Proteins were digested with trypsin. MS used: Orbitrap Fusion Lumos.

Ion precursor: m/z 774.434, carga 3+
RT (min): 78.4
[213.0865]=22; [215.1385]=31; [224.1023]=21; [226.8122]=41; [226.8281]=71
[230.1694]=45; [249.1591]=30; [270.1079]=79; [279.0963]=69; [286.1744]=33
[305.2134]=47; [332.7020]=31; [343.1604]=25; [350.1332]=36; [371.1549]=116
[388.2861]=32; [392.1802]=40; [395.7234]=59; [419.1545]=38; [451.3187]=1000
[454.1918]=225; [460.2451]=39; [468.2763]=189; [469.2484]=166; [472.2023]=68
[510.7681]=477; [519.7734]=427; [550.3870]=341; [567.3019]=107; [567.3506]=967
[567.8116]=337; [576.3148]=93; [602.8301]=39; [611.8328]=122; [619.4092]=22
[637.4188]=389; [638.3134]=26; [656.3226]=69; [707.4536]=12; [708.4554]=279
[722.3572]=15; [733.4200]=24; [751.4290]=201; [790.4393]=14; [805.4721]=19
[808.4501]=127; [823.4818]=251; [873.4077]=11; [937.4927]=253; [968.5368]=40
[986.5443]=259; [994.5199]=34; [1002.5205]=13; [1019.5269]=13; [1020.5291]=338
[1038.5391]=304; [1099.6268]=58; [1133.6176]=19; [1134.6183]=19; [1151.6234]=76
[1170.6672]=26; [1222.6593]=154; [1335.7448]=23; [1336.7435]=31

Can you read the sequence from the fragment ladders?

The neutral mass is 2320.280 Da for the 3+ precursor at m/z 774.434.

y series, read from the C-terminus, starting from water plus a proton (19.018):
y1 451.3187: +432.3009 = K(+304.21)
y2 550.3870: +99.0683 = V
y3 637.4188: +87.0318 = S
y4 708.4554: +71.0366 = A
y5 823.4818: +115.0264 = D
y6 986.5443: +163.0625 = Y
y7 1099.6268: +113.0825 = L/I
y8 1170.6672: +71.0404 = A
Between the last y ion and the whole peptide (MH+): 1150.62 = a stretch of undetermined residues

With a proton (1.007) as the starting point, the b ladder from the N-terminus reads:
b1 468.2763: +467.2690 = Y with the terminal +304.21
b2 567.3506: +99.0743 = V
b4 751.4290: +184.0784 = tentatively P + S, order unknown
b5 808.4501: +57.0211 = G
b6 937.4927: +129.0426 = E
b7 1038.5391: +101.0464 = T
b8 1151.6234: +113.0843 = L/I
b9 1222.6593: +71.0359 = A
b10 1335.7448: +113.0855 = L/I

Result: [TMTpro]-YV(184.0784 Da)GETLALYDASVK[TMTpro], incomplete where a mass is shown. Leu and Ile weigh the same, so both are written L.

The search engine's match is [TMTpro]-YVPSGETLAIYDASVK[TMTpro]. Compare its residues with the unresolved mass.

PS accounts for the 184.0784 gap (calc. 184.085).
Total: 2320.281 Da calculated, 2320.280 Da from the precursor.

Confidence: confident
Annotation: internal TL 215.1385 | internal YD 279.0963 | internal TLA 286.1744 | tag ion 305.2134 | internal YDA 350.1332 | internal PSGE 371.1549 | internal IYD 392.1802 | y1 451.3187 | b1 468.2763 | internal PSGET 472.2023 | y2 550.3870 | b2 567.3506 | y3-H2O 619.4092 | y3 637.4188 | y4 708.4554 | b4-H2O 733.4200 | b4 751.4290 | b5-H2O 790.4393 | y5-H2O 805.4721 | b5 808.4501 | y5 823.4818 | b6 937.4927 | y6-H2O 968.5368 | y6 986.5443 | b7-H2O 1020.5291 | b7 1038.5391 | y7 1099.6268 | b8-H2O 1133.6176 | b8-H2O isotope 1134.6183 | b8 1151.6234 | y8 1170.6672 | b9 1222.6593 | b10 1335.7448 | b10 isotope 1336.7435